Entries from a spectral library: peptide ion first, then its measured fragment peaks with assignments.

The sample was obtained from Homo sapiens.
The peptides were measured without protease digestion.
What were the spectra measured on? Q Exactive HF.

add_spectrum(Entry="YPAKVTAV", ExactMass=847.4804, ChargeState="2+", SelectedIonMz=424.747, mz_array=[685.424, 136.076, 408.901, 70.066, 72.082, 118.087, 588.371, 129.103, 396.260, 410.881, 233.129, 540.355, 297.192, 568.342, 426.912, 639.419, 147.044, 275.670, 189.123, 406.922, 86.097, 407.134, 83.674, 284.676, 428.892, 84.081, 497.308, 130.738, 130.744, 407.167, 378.250, 123.081, 200.139, 517.335, 479.297, 428.251, 442.944, 334.212, 261.123, 400.256, 299.208, 401.747, 379.170, 559.323, 173.093, 169.097, 471.293, 522.956, 130.729, 110.072, 141.103, 366.207], intensity_array=[100, 56, 21, 15, 13, 12, 11, 9, 9, 8, 7, 7, 7, 7, 6, 6, 6, 6, 5, 5, 5, 5, 4, 4, 4, 4, 4, 4, 3, 3, 3, 3, 2, 2, 2, 2, 2, 2, 1, 1, 1, 1, 1, 1, 1, 1, 1, 1, 1, 1, 1, 1], assignment=["y7", "imm Y", "", "imm P", "imm V", "y1", "y6", "", "PAKV internal", "", "a2", "", "PAK internal", "PAKVTA internal", "", "", "", "", "y2", "", "", "", "", "", "", "imm K-NH3", "PAKVT internal", "", "", "", "", "", "AK internal", "y5", "", "", "", "y7-H2O^2", "b2", "AKVT internal", "AKV internal", "", "", "b5", "TA internal", "PA internal", "", "", "", "", "PA-CO internal", "b7^2"])
Confidence: 0.99

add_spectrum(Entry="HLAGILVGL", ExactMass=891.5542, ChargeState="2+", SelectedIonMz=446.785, mz_array=[189.123, 72.082, 605.376, 361.026, 86.097, 492.292, 132.102, 143.118, 251.151, 464.297, 219.137, 429.190, 91.058, 359.028, 577.380, 429.152, 379.208, 591.361, 130.743, 83.677, 167.055, 169.086, 704.443, 123.080, 157.097, 149.023, 411.179, 223.155, 288.191, 130.749, 89.060, 133.086, 109.065, 113.060, 171.113, 97.065, 83.684, 130.760, 761.465, 676.450, 304.177, 428.244, 343.014, 431.086, 130.735, 796.847, 153.091, 371.147, 560.352, 369.169, 322.188, 387.177, 522.975, 383.186, 572.667, 181.085, 195.102, 680.110, 185.165, 401.157, 429.223, 438.678, 454.301, 401.195], intensity_array=[100, 97, 96, 88, 86, 83, 53, 46, 28, 25, 23, 22, 21, 20, 16, 14, 13, 13, 12, 12, 12, 11, 11, 11, 11, 10, 10, 9, 9, 9, 9, 8, 8, 7, 7, 7, 6, 5, 5, 5, 5, 5, 5, 5, 4, 4, 4, 4, 4, 4, 4, 3, 3, 3, 3, 3, 3, 3, 3, 3, 3, 3, 3, 3], assignment=["y2", "imm V", "b6", "", "imm L/I", "b5", "y1", "", "b2", "a5", "", "", "", "", "a6", "", "b4", "", "", "", "", "", "b7", "", "VG internal", "", "", "a2", "y3", "", "", "", "", "", "y2-H2O", "", "", "", "b8", "a7", "b3-H2O", "", "", "", "", "", "", "", "", "", "b3", "", "", "", "", "", "", "", "", "", "", "", "", ""])
Confidence: 0.99

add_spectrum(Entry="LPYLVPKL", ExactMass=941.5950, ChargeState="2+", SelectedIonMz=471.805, mz_array=[829.514, 357.249, 86.097, 70.066, 226.155, 374.207, 129.102, 103.076, 120.081, 261.123, 89.060, 233.128, 732.465, 716.426, 161.117, 183.149, 72.081, 569.401, 456.317, 235.165, 117.091, 147.102, 211.144, 159.076, 260.197, 132.102, 219.159, 445.280, 136.076, 84.081, 411.294, 83.676, 277.154, 203.103, 570.328, 101.060, 227.175, 169.086, 175.133, 487.291, 130.743, 459.296, 115.076, 187.071, 349.715, 130.749, 199.181, 205.144, 133.086, 123.081, 245.186, 130.756, 87.045, 586.359, 942.600, 83.682, 406.750, 522.990, 608.382, 454.189, 659.356, 437.179, 447.345, 415.229], intensity_array=[100, 85, 64, 53, 46, 35, 31, 29, 22, 20, 20, 20, 17, 16, 16, 16, 15, 14, 14, 14, 13, 11, 11, 11, 9, 9, 9, 9, 8, 7, 7, 6, 6, 6, 6, 5, 5, 5, 5, 5, 4, 4, 4, 4, 4, 4, 4, 3, 3, 3, 3, 3, 3, 3, 3, 2, 2, 2, 2, 2, 2, 2, 2, 2], assignment=["y7", "y3", "imm L/I", "imm P", "PK internal", "b3", "", "", "", "PY internal", "", "PY-CO internal", "y6", "", "", "a2", "imm V", "y5", "y4", "", "", "", "b2", "", "y2", "y1", "", "", "imm Y", "imm K-NH3", "", "", "YL internal", "", "PYLVP internal", "", "", "", "", "b4", "", "a4", "", "", "", "", "", "", "", "", "", "", "", "b5", "p", "", "y7-NH3^2", "", "", "", "", "", "", ""])
Confidence: 0.99